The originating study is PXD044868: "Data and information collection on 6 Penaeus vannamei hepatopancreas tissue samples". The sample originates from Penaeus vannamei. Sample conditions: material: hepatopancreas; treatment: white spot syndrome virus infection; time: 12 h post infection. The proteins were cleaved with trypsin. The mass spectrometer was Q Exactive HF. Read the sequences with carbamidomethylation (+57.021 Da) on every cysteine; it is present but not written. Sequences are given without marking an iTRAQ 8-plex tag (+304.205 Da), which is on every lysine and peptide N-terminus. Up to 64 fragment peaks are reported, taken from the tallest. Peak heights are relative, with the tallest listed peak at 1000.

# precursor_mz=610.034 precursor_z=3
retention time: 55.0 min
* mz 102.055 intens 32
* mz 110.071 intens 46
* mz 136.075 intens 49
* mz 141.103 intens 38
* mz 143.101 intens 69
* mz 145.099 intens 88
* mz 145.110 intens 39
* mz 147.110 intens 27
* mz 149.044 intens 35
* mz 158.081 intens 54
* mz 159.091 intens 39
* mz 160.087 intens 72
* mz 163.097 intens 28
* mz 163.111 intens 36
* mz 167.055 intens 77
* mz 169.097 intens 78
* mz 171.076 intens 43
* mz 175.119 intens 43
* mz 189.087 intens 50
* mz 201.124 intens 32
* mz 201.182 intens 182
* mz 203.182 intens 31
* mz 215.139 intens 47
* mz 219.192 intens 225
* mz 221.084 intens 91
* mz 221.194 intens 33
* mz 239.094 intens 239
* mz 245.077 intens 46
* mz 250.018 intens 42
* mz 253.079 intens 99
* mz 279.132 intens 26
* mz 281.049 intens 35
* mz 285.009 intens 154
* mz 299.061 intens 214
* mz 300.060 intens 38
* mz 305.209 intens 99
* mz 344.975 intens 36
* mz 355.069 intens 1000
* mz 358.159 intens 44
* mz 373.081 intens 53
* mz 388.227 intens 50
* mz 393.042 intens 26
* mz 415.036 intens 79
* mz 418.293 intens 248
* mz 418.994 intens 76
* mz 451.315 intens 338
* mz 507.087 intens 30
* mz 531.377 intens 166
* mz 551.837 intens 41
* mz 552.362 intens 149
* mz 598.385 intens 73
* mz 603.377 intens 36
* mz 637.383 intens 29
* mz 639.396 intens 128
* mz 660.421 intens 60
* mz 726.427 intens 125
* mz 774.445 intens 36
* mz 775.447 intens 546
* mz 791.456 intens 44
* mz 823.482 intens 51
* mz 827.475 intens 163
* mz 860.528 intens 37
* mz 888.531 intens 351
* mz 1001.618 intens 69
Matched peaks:
y1 451.315
y2 552.362
y3 639.396
y4 726.427
y5 827.475
b1 418.293
b2 531.377
b3 660.421
b4 775.447
b5 888.531
b6 1001.618
IED internal 358.159
imm(E) 102.055
cleaved tag 305.209
Shortlist: {"LIEDLITSSTK": "near certain"}
Chemical formula: C67[13C]14H142N18[15N]2O26
Monoisotopic mass: 1827.0815 Da
Share of listed intensity explained: 38%
Precursor neutral mass: 1827.080 Da